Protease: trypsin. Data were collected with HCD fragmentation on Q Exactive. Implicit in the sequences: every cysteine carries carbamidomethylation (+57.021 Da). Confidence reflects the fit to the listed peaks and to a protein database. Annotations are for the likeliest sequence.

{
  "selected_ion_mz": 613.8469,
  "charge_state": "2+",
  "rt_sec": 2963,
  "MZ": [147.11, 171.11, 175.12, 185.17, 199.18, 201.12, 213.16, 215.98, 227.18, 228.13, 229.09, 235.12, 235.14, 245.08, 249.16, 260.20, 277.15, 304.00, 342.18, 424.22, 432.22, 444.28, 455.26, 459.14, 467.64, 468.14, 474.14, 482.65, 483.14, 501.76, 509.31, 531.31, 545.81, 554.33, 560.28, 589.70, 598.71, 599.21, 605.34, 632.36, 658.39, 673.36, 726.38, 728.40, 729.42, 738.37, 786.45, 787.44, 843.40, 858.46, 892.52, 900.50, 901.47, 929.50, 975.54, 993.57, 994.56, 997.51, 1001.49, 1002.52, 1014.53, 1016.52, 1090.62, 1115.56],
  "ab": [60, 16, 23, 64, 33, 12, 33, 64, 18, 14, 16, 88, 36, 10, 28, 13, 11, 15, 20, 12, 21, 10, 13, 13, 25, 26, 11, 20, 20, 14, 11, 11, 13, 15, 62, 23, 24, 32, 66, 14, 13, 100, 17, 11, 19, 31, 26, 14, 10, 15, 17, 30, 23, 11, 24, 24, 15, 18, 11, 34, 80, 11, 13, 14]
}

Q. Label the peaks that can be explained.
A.
175.12,y1 +R
432.22,y3 +QE
560.28,y4 +Q
673.36,y5 +I
786.45,y6 +L
900.50,y7 +N
1014.53,y8 +N
213.16,b2 +VL
554.33,b5 +NNL
997.51,y8-NH3
424.22,b4-NH3
185.17,a2
605.34,p-NH3^2+
342.18,LNN internal
455.26,LNNL internal

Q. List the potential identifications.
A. VLNNLIQQER (prob. 0.99)

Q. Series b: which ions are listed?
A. b2 and b5.

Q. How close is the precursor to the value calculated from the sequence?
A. Error in ppm: +1.1 (calculated m/z 613.8462).